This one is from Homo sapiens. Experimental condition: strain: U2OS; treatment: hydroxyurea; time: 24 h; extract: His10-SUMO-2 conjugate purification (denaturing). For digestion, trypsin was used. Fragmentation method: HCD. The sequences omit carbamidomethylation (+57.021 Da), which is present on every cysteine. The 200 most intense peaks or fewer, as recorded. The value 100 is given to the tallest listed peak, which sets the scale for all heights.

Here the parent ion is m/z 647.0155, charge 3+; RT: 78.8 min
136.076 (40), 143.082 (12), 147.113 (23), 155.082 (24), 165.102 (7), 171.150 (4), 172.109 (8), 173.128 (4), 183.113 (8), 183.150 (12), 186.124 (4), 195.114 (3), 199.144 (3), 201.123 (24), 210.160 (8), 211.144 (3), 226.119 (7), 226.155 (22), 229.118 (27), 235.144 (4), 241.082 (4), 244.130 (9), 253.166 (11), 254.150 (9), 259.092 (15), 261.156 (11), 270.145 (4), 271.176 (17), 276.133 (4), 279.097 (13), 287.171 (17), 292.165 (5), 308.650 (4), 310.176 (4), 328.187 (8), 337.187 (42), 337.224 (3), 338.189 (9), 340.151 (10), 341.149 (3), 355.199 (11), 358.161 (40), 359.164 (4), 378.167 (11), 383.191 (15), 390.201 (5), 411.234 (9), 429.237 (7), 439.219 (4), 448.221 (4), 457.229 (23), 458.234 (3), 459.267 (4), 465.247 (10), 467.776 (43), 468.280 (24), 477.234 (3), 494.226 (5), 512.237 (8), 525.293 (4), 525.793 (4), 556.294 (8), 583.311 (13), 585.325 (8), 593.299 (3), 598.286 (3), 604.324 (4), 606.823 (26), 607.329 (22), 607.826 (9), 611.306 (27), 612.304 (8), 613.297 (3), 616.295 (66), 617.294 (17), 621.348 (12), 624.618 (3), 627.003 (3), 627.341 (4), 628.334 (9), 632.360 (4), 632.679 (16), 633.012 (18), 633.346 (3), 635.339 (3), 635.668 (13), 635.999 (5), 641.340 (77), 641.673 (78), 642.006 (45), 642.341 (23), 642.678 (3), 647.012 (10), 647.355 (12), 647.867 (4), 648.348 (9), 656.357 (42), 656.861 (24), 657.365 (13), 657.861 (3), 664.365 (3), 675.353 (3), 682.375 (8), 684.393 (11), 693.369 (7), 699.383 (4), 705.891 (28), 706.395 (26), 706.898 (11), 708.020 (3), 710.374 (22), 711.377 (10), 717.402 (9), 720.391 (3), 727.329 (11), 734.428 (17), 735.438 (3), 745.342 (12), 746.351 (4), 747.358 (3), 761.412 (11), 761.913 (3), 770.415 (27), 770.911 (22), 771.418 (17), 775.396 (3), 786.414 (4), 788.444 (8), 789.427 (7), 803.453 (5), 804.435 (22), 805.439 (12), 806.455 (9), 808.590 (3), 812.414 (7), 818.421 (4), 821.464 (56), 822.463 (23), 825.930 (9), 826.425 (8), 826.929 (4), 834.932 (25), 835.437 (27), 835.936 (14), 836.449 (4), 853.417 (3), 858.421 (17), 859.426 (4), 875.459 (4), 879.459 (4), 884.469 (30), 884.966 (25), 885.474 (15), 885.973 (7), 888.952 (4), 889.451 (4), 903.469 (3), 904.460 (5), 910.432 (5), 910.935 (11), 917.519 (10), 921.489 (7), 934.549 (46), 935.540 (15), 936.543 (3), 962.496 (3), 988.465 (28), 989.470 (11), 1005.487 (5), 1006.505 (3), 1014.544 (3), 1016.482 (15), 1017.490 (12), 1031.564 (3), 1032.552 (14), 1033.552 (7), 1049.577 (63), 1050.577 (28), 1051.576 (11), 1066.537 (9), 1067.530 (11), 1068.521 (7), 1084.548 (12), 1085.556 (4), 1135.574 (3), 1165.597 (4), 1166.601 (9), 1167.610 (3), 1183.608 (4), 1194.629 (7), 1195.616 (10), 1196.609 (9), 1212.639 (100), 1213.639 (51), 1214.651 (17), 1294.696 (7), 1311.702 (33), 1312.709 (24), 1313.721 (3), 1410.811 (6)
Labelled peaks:
mz,ion
147.113,y1 +K
261.156,y2 +N
465.247,y4 +GF
621.348,y5 +R
734.428,y6 +I
821.464,y7 +S
411.234,y7++
934.549,y8 +L
467.776,y8++
1049.577,y9 +D
525.293,y9++
1212.639,y10 +Y
606.823,y10++
1311.702,y11 +V
656.357,y11++
705.891,y12++ +V
770.415,y13++ +E
834.932,y14++ +E
884.469,y15++ +V
172.109,b1 +(+43.01)-K
271.176,b2 +V
628.334,b5 +EEV
1005.487,b8 +VYD
244.130,y2-NH3
448.221,y4-NH3
604.324,y5-NH3
717.402,y6-NH3
803.453,y7-H2O
804.435,y7-NH3
917.519,y8-NH3
459.267,y8-NH3++
1031.564,y9-H2O
1032.552,y9-NH3
1194.629,y10-H2O
1195.616,y10-NH3
1294.696,y11-NH3
761.412,y13-H2O++
825.930,y14-H2O++
875.459,y15-H2O++
253.166,b2-H2O
254.150,b2-NH3
383.191,b3-NH3
512.237,b4-NH3
611.306,b5-NH3
710.374,b6-NH3
355.199,b6-H2O++
988.465,b8-NH3
641.340,precursor-NH3+++
647.012,precursor+++
171.150,int(VV-CO)
173.128,int(LS-CO)
183.113,int(LS-H2O)
199.144,int(VV)
201.123,int(LS)
229.118,int(VE)
241.082,int(EE-H2O)
259.092,int(EE)
279.097,int(YD)
310.176,int(EVV-H2O)
328.187,int(EVV)
340.151,int(VEE-H2O)
358.161,int(VEE)
378.167,int(VYD)
429.237,int(DLSI)
457.229,int(VEEV)
477.234,int(VVYD)
136.076,imm. Y
359.164,int(VEE) iso1
458.234,int(VEEV) iso1
468.280,y8++ iso1
525.793,y9++ iso1
607.329,y10++ iso1
607.826,y10++ iso2
612.304,b5-NH3 iso1
641.673,precursor-NH3+++ iso1
642.006,precursor-NH3+++ iso2
642.341,precursor-NH3+++ iso3
656.861,y11++ iso1
657.365,y11++ iso2
657.861,y11++ iso3
706.395,y12++ iso1
706.898,y12++ iso2
711.377,b6-NH3 iso1
761.913,y13-H2O++ iso1
770.911,y13++ iso1
771.418,y13++ iso2
805.439,y7-NH3 iso1
822.463,y7 iso1
826.425,y14-H2O++ iso1
826.929,y14-H2O++ iso2
835.437,y14++ iso1
835.936,y14++ iso2
884.966,y15++ iso1
885.474,y15++ iso2
885.973,y15++ iso3
989.470,b8-NH3 iso1
1033.552,y9-NH3 iso1
1050.577,y9 iso1
1051.576,y9 iso2
1196.609,y10-NH3 iso1
1213.639,y10 iso1
1214.651,y10 iso2
1312.709,y11 iso1
1313.721,y11 iso2
Shortlist:
  (+43.01)-KVEEVVYDLSIRGFNK	99%
PTMs: carbamylation on the N-terminus
Formula: C87H139N23O27
Error: +1.9 ppm
Bonds covered: 14 of 15
Protein match: Translin (TSN, Q15631)
Neutral mass: 1938.025 Da